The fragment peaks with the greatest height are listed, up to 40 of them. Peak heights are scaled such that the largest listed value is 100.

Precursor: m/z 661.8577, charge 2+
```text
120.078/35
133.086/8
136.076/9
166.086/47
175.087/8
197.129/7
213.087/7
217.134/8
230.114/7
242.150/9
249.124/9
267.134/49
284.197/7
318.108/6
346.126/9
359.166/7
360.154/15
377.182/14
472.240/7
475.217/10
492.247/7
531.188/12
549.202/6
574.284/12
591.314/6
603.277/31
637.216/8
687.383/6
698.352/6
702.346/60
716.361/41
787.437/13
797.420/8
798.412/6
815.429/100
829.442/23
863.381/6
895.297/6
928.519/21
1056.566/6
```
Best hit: VPFTEQIIQTF (prob. 99%)
Monoisotopic mass: 1321.6918 Da; Precursor error: +6.8 ppm; Explained intensity: 68%; Cleavages seen: 7 of 10; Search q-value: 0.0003; Observed mass: 1321.701 Da; Order not fixed by the main ion series: V1-P2, F3-E5
Interpreted peaks:
166.09 → y1+
197.13 → b2+
230.11 → int(QT)
242.15 → int(QI)
249.12 → y2-H2O+
267.13 → y2+
377.18 → y3-H2O+
472.24 → int(TEQI)
475.22 → int(PFTE)
574.28 → b5+
603.28 → int(PFTEQ)
702.35 → b6+
716.36 → int(PFTEQI)
787.44 → a7+
797.42 → b7-H2O+
815.43 → b7+
928.52 → b8+
1056.57 → b9+

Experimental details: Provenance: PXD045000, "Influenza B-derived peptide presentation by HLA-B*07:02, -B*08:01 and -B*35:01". Sample from Homo sapiens. Enzyme: none (no digestion step). MS instrument: Q Exactive.